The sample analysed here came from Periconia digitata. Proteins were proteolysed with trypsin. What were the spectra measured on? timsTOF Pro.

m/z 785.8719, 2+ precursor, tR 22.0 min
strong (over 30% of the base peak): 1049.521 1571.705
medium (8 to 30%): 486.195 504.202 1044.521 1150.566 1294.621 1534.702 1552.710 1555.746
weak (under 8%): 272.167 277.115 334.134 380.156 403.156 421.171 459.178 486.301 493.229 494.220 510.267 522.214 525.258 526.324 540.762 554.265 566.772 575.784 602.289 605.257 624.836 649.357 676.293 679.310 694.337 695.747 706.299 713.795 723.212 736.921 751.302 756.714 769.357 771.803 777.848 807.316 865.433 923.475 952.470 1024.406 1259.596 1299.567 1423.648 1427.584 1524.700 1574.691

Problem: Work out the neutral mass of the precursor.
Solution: Evaluating 2 × (m/z − 1.00728) gives 1569.729 Da.

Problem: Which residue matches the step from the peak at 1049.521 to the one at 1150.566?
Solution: Here the gap is 101.045, a match for threonine (T) with its residue mass of 101.048.

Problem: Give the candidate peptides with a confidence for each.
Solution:
1. FEGSTPSSEYTIPR 0.99

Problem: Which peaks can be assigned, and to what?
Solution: 272.167 y2 | 486.301 y4 | 649.357 y5 | 865.433 y7 | 952.470 y8 | 1049.521 y9 | 525.258 y9²⁺ | 1150.566 y10 | 575.784 y10²⁺ | 1294.621 y12 | 1423.648 y13 | 277.115 b2 | 334.134 b3 | 421.171 b4 | 522.214 b5 | 706.299 b7 | 1299.567 b12 | 566.772 y10-H2O²⁺ | 403.156 b4-H2O | 504.202 b5-H2O | 494.220 a5

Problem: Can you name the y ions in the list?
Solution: y2, y4, y5, y7, y8, y9, y10, y12 and y13.